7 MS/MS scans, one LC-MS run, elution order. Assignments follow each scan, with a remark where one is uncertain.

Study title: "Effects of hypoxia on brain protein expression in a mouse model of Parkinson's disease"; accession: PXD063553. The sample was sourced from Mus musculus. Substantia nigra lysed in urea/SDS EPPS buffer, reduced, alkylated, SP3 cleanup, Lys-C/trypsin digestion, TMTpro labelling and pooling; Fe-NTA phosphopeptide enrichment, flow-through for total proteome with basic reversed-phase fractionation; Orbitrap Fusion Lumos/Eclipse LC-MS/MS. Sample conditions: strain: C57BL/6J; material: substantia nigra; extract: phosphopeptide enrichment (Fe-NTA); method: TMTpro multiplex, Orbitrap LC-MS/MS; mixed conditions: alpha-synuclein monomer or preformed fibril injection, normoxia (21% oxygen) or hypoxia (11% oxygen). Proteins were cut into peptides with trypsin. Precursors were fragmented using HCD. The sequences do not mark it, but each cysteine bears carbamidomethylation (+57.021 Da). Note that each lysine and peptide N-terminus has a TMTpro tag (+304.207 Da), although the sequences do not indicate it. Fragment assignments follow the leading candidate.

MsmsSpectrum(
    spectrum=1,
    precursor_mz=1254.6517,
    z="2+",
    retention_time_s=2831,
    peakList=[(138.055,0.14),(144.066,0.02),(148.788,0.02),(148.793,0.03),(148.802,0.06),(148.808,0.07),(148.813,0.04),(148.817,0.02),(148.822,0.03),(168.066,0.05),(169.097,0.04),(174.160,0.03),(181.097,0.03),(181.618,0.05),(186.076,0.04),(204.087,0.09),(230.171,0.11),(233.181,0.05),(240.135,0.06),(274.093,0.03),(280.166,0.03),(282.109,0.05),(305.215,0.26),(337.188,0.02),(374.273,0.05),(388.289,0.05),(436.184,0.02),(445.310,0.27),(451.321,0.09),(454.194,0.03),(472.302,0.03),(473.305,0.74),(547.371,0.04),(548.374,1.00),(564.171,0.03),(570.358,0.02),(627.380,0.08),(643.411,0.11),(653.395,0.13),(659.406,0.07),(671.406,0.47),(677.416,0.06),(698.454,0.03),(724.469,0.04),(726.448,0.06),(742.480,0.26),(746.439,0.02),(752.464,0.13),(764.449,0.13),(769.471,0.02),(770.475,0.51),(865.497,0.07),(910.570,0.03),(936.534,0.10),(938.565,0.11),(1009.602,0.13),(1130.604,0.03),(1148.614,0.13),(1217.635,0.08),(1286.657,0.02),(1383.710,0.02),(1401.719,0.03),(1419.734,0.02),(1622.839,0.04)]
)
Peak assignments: 451.321: y1, 548.374: y2, 677.416: y3, 764.449: y4, 865.497: y5, 936.534: y6, 1148.614: y8, 473.305: b2, 570.358: b3, 671.406: b4, 770.475: b5, 938.565: b7, 1009.602: b8, 659.406: y3-H2O, 746.439: y4-H2O, 1130.604: y8-H2O, 1217.635: y9-H3PO4, 1401.719: y11-H3PO4, 653.395: b4-H2O, 752.464: b5-H2O, 374.273: a1, 445.310: a2, 643.411: a4, 742.480: a5, 910.570: a7, 169.097: int AP, 240.135: int PAA, 337.188: int PAAP, 564.171: int PSS[Phospho]PD, 305.215: intact tag
Peptide: PAPTVPAAPSS[Phospho]PDATSEPK (0.95)
Modifications: phosphorylation on S11; Monoisotopic mass: 2507.2806 Da; Precursor mass error: +3.3 ppm; Source protein: Cell cycle exit and neuronal differentiation protein 1 (Cend1, Q9JKC6); Observed mass: 2507.289 Da

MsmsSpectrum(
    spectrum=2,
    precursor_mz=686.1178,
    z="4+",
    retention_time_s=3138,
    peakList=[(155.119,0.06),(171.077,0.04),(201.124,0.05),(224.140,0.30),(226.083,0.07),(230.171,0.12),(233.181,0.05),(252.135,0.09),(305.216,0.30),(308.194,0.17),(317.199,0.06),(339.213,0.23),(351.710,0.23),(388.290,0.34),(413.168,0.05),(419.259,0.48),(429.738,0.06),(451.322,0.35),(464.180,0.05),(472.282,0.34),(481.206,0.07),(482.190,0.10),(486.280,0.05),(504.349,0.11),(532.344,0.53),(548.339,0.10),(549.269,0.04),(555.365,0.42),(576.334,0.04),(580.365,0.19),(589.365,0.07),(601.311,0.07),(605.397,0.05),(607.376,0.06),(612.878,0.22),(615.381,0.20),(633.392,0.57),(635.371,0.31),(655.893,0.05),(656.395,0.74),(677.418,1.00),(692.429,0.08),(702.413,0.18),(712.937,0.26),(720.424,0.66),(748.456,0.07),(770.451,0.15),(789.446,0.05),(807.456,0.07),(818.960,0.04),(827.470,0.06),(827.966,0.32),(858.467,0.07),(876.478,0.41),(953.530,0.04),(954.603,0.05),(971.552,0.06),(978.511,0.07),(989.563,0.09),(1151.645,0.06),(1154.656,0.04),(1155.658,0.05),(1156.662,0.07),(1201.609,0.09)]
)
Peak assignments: 451.322: y1, 580.365: y2, 677.418: y3, 339.213: y3^2, 555.365: y4^2, 612.878: y5^2, 656.395: y6^2, 712.937: y7^2, 770.451: y8^2, 827.966: y9^2, 419.259: b1, 532.344: b2, 633.392: b3, 720.424: b4, 807.456: b5, 818.960: y9-H2O^2, 615.381: b3-H2O, 702.413: b4-H2O, 789.446: b5-H2O, 876.478: b6-H3PO4, 989.563: b7-H3PO4, 504.349: a2, 605.397: a3, 692.429: a4, 201.124: int IS, 548.339: int DK, 635.371: int SDK, 748.456: int ISDK, 305.216: intact tag
Peptide: NLTSSS[Phospho]LN[Deamidated]DISDKPEK (0.90)
Modifications: phosphorylation on S6 and deamidation on N8; Monoisotopic mass: 2740.4354 Da; Precursor mass error: +2.5 ppm; Source protein: Electrogenic sodium bicarbonate cotransporter 1 (Slc4a4, O88343); Observed mass: 2740.442 Da

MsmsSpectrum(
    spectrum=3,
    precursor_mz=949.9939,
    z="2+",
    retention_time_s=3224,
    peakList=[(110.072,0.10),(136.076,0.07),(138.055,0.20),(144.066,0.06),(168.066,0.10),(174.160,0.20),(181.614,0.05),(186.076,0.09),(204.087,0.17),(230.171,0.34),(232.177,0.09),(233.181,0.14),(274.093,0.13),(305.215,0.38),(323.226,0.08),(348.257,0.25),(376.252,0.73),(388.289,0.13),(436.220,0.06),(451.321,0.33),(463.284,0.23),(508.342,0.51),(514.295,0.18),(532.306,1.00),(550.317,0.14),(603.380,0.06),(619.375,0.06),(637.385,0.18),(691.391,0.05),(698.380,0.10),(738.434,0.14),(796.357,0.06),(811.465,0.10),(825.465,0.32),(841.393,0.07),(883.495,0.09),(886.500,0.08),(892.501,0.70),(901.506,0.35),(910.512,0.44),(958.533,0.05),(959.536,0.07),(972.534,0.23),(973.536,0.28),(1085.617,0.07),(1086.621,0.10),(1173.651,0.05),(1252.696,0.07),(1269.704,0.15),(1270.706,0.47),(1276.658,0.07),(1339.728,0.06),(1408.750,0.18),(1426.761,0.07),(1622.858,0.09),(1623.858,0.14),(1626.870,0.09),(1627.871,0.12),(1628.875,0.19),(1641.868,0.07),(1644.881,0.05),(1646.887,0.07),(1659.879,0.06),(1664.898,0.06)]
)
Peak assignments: 451.321: y1, 508.342: y2, 637.385: y3, 738.434: y4, 825.465: y5, 972.534: y6, 1085.617: y7, 1269.704: y9, 376.252: b1, 463.284: b2, 619.375: y3-H2O, 532.306: b3-H3PO4, 796.357: b5-H2O, 348.257: a1, 305.215: intact tag
Peptide: ASS[Phospho]PSLFSTEGK (0.95)
Modifications: phosphorylation on S3; Monoisotopic mass: 1897.9684 Da; Precursor mass error: +2.6 ppm; Source protein: SH3 domain-containing kinase-binding protein 1 (Sh3kbp1, Q8R550); Observed mass: 1897.973 Da

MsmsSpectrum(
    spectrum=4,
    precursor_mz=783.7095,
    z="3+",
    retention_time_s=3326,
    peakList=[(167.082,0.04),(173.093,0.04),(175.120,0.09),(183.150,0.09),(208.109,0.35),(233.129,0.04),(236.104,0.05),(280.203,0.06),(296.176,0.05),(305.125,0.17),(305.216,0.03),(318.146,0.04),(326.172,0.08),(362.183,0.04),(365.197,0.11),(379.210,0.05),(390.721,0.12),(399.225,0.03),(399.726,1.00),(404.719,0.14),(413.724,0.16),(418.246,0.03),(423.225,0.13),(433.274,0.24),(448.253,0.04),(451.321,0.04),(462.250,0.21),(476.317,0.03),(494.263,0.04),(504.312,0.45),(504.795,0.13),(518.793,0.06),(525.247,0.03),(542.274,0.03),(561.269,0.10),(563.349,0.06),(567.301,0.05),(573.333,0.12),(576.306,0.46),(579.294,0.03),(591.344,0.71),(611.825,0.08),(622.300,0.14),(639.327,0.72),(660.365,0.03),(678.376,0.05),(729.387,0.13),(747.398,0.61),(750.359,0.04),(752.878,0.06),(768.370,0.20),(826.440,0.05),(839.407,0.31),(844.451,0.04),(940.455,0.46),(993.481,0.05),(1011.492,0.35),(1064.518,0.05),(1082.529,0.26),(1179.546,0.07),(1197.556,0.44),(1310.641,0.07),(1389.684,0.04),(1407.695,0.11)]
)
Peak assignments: 175.120: y1, 379.210: y3, 542.274: y4, 639.327: y5, 768.370: y6, 839.407: y7, 940.455: y8, 1011.492: y9, 1082.529: y10, 1197.556: y11, 1310.641: y12, 1407.695: y13, 752.878: y14^2, 433.274: b1, 504.312: b2, 591.344: b3, 678.376: b4, 362.183: y3-NH3, 525.247: y4-NH3, 622.300: y5-NH3, 750.359: y6-H2O, 993.481: y9-H2O, 1064.518: y10-H2O, 1179.546: y11-H2O, 1389.684: y13-H2O, 573.333: b3-H2O, 660.365: b4-H2O, 747.398: b5-H3PO4, 844.451: b6-H3PO4, 476.317: a2, 563.349: a3, 173.093: int AT, 318.146: int PYG, 326.172: int PID, 423.225: int PPID, 494.263: int PPIDA, 305.216: intact tag
Peptide: QASSS[Phospho]PPIDAATAEPYGFR (0.99)
Modifications: phosphorylation on S5; Monoisotopic mass: 2348.1010 Da; Precursor mass error: +2.4 ppm; Source protein: Microtubule-associated protein 1B (Map1b, P14873); Observed mass: 2348.107 Da

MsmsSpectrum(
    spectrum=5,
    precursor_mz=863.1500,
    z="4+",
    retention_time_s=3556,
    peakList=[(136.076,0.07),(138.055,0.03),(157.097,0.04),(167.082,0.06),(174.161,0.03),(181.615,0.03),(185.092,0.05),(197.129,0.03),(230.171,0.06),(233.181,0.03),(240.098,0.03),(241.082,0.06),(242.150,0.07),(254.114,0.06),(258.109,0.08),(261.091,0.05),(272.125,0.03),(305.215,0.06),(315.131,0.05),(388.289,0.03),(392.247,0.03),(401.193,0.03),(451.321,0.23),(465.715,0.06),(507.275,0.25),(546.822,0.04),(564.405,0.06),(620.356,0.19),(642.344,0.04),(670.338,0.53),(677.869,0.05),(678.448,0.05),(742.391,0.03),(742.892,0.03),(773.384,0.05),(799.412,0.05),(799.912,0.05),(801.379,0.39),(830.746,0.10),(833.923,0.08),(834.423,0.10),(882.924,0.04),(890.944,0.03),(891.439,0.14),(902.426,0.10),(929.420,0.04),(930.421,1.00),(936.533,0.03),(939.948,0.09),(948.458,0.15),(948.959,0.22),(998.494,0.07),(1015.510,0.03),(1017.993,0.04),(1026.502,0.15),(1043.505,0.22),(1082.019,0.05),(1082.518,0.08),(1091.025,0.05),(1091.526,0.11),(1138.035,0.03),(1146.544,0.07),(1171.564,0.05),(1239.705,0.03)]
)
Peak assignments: 451.321: y1, 564.405: y2, 678.448: y3, 936.533: y5, 546.822: y6^2, 1239.705: y7, 620.356: y7^2, 677.869: y8^2, 742.391: y9^2, 799.412: y10^2, 392.247: b1, 507.275: b2, 670.338: b3, 801.379: b4, 930.421: b5, 1043.505: b6, 1171.564: b7, 833.923: y11-H3PO4^2, 890.944: y12-H3PO4^2, 948.458: y13-H3PO4^2, 1026.502: y15-H3PO4^2, 1091.025: y16-H3PO4^2, 642.344: a3, 773.384: a4, 902.426: a5, 1015.510: a6, 157.097: int GV, 240.098: int QE-H2O, 242.150: int IQ, 258.109: int QE, 261.091: int ME, 272.125: int GVN[Deamidated], 315.131: int QEG, 136.076: immonium Y, 305.215: intact tag, 742.892: y9^2 isotope, 799.912: y10^2 isotope, 834.423: y11-H3PO4^2 isotope, 948.959: y13-H3PO4^2 isotope, 1091.526: y16-H3PO4^2 isotope
Peptide: SDYMEIQEGVN[Deamidated]NS[Phospho]NEDFREENLK (0.45); or SDYMEIQEGVNN[Deamidated]S[Phospho]NEDFREENLK (0.40)
Source protein: Potassium voltage-gated channel subfamily A member 2 (Kcna2, P63141); Observed mass: 3448.571 Da

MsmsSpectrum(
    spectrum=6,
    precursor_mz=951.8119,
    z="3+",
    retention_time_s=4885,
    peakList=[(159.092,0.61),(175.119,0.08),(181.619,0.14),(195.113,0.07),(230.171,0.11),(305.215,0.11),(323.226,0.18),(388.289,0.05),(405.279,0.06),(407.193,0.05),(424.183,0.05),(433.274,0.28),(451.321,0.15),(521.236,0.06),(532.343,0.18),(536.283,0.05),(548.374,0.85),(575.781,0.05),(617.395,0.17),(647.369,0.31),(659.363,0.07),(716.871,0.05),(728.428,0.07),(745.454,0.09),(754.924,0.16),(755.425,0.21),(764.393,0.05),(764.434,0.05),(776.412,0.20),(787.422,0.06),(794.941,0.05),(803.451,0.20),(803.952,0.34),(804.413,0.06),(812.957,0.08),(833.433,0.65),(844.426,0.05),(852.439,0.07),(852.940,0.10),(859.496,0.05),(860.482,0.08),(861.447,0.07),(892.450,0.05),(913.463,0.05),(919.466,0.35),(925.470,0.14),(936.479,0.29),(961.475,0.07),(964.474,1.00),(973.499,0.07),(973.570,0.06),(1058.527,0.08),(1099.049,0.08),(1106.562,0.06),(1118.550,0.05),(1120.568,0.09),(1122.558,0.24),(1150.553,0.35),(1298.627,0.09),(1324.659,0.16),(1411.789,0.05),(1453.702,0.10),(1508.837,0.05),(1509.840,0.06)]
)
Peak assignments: 451.321: y1, 548.374: y2, 852.439: y12^2, 433.274: b1, 532.343: b2, 647.369: b3, 776.412: b4, 833.433: b5, 964.474: b6, 1150.553: b7, 617.395: y3-H3PO4, 745.454: y4-H3PO4, 860.482: y5-H3PO4, 973.570: y6-H3PO4, 1411.789: y10-H3PO4, 1508.837: y11-H3PO4, 754.924: y11-H3PO4^2, 803.451: y12-H3PO4^2, 936.479: y13-H2O^2, 405.279: a1, 1122.558: a7, 195.113: int PP, 536.283: int PPNNL, 159.092: immonium W, 305.215: intact tag, 755.425: y11-H3PO4^2 isotope, 803.952: y12-H3PO4^2 isotope, 852.940: y12^2 isotope, 1509.840: y11-H3PO4 isotope
Peptide: QVDEGMWPPPNNLLN[Deamidated]QS[Phospho]PK (0.65); or QVDEGMWPPPN[Deamidated]NLLNQS[Phospho]PK (0.10); or QVDEGMWPPPNN[Deamidated]LLNQS[Phospho]PK (0.10)
Source protein: SRC kinase signaling inhibitor 1 (Srcin1, Q9QWI6); Observed mass: 2852.414 Da

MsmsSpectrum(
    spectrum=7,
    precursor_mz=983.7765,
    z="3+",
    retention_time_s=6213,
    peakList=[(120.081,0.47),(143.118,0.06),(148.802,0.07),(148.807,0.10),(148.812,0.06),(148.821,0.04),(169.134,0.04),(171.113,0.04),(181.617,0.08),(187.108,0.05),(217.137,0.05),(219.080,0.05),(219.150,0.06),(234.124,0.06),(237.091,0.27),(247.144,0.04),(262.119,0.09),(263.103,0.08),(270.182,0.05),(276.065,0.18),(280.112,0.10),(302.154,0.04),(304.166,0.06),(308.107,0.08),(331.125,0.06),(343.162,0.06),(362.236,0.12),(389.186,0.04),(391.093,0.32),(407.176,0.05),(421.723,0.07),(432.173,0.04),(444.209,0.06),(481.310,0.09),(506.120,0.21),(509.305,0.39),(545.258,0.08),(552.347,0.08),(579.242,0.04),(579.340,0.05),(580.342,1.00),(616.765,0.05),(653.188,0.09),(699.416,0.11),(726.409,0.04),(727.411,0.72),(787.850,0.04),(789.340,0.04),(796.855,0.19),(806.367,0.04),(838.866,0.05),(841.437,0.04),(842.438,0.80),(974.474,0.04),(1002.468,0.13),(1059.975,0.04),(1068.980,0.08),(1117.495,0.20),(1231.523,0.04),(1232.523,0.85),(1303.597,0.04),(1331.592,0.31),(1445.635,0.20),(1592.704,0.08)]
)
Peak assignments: 237.091: y2, 362.236: b1, 509.305: b2, 580.342: b3, 727.411: b4, 842.438: b5, 1002.468: b6, 1117.495: b7, 1232.523: b8, 1331.592: b9, 1445.635: b10, 1592.704: b11, 219.080: y2-H2O, 389.186: y4-H2O, 481.310: a2, 552.347: a3, 699.416: a4, 974.474: a6, 1303.597: a9, 143.118: int GL-CO, 171.113: int GL, 219.150: int FV-CO, 234.124: int NF-CO, 247.144: int FV, 262.119: int NF, 263.103: int FD, 270.182: int VGL, 276.065: int DC, 280.112: int CF-CO, 302.154: int GLM, 304.166: int FVG, 308.107: int CF, 331.125: int TDN, 343.162: int DNL, 391.093: int DCD, 407.176: int CFV, 432.173: int TTDN, 444.209: int TDNL, 506.120: int DCDD, 120.081: immonium F
Peptide: GFAFDCDDVNFTTDNLCFVGLMS (0.99)
Modifications: only the fixed ones; Monoisotopic mass: 2948.2992 Da; Precursor mass error: +2.9 ppm; Source protein: Sodium/potassium-transporting ATPase subunit alpha-3 (Atp1a3, Q6PIC6); Observed mass: 2948.308 Da